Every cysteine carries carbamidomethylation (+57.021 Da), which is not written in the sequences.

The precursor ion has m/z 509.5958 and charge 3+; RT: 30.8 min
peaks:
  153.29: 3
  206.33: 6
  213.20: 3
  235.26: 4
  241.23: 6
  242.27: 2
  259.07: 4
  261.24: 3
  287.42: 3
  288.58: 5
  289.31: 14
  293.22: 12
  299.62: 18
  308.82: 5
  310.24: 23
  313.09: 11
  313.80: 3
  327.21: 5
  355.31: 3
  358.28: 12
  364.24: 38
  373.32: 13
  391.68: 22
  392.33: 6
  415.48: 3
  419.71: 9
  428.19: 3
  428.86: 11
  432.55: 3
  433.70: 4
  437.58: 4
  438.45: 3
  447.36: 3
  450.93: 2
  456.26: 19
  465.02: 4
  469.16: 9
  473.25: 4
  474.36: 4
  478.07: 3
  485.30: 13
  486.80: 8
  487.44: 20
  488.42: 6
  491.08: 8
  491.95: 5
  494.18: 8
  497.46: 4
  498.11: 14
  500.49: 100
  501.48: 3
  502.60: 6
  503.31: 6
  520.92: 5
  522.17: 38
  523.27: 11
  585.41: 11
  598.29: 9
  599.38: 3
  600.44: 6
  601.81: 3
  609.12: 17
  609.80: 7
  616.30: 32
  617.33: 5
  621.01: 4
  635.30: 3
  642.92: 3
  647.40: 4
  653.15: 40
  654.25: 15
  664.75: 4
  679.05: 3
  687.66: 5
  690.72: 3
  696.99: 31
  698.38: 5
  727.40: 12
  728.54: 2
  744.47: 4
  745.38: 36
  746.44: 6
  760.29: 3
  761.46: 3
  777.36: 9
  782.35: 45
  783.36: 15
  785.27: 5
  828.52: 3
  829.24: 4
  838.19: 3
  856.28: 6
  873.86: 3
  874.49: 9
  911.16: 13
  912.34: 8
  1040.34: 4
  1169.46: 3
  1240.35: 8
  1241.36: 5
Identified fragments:
358.28: y3 +AK(+6.02)K(+6.02)
487.44: y4 +E
616.30: y5 +E
745.38: y6 +E
373.32: y6++
874.49: y7 +E
503.31: y8++ +M
609.12: y10++ +PD
310.24: b2 +FR(+6.02)
522.17: b4 +PD
653.15: b5 +M
782.35: b6 +E
391.68: b6++
911.16: b7 +E
456.26: b7++
1040.34: b8 +E
1169.46: b9 +E
585.41: b9++
1240.35: b10 +A
469.16: y4-H2O
598.29: y5-H2O
727.40: y6-H2O
364.24: y6-H2O++
428.86: y7-H2O++
293.22: b2-NH3
635.30: b5-H2O
494.18: y8-H2O++ or a4
488.42: y4 13C
523.27: b4 13C
617.33: y5 13C
654.25: b5 13C
728.54: y6-H2O 13C
746.44: y6 13C
783.36: b6 13C
912.34: b7 13C
1241.36: b10 13C
Matches:
  FR(+6.02)PDMEEEEAK(+6.02)K(+6.02) (almost certain)
Mods: a heavy SILAC label on R2, a heavy SILAC label on K11 and a heavy SILAC label on K12 | Chemical formula: C46[13C]18H101N17O23S | Precursor error: +4.9 ppm | Cleavages seen: 8 of 11 | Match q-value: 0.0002 | Protein's organism: Mus musculus | Neutral mass: 1525.766 Da

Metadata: Species sampled: Mus musculus. Sample conditions: strain: TtT/GF; material: cultured cells; silac mix: vehicle (light) and SB431542 TGFβ receptor I inhibitor (heavy); fraction: fraction 4. The protease here was trypsin. Analysis was carried out on LTQ Orbitrap. MS2 resolution: low (0.5 m/z tolerance).